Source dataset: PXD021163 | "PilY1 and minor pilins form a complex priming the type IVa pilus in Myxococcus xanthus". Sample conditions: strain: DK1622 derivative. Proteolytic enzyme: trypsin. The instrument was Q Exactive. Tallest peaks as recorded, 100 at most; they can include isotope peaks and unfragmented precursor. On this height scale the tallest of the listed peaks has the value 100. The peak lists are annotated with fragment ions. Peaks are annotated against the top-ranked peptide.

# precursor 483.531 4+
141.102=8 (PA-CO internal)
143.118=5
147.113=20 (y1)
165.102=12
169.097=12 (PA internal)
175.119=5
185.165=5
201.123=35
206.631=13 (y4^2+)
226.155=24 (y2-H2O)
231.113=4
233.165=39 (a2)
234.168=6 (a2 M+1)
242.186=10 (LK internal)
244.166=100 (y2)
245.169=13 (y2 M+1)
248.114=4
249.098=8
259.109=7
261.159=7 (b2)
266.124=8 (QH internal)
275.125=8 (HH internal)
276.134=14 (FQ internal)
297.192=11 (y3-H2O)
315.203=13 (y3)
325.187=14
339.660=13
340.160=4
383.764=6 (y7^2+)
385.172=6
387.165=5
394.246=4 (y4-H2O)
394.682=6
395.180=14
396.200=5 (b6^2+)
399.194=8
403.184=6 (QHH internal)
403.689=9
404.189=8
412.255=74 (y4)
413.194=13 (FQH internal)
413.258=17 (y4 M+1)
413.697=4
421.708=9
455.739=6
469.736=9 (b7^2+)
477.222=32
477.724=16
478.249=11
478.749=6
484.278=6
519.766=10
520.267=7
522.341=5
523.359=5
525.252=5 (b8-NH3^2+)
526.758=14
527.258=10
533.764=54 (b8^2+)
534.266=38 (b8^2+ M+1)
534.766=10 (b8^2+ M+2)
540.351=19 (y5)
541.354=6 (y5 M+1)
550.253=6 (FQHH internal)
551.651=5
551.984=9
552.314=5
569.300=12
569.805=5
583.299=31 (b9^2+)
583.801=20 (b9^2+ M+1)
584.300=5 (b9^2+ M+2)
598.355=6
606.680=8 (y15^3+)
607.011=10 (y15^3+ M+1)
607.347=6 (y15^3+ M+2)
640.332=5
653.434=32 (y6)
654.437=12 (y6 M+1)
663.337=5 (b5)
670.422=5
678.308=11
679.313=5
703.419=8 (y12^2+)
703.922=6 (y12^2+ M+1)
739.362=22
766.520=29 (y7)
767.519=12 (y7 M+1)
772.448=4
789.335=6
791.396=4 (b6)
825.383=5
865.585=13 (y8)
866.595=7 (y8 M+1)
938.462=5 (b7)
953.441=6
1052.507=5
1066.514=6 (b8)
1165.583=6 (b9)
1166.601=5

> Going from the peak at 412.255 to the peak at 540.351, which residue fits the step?
That is a gap of 128.096, so it matches lysine (K) (residue mass 128.095).

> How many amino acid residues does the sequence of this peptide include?
16 amino acid residues.

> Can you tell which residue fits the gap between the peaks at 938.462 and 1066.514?
Delta = 128.052; match: glutamine (Q) (residue mass 128.059).

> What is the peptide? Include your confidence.
LFQHHQFQVILKPAPK
Chance of being right: 0.99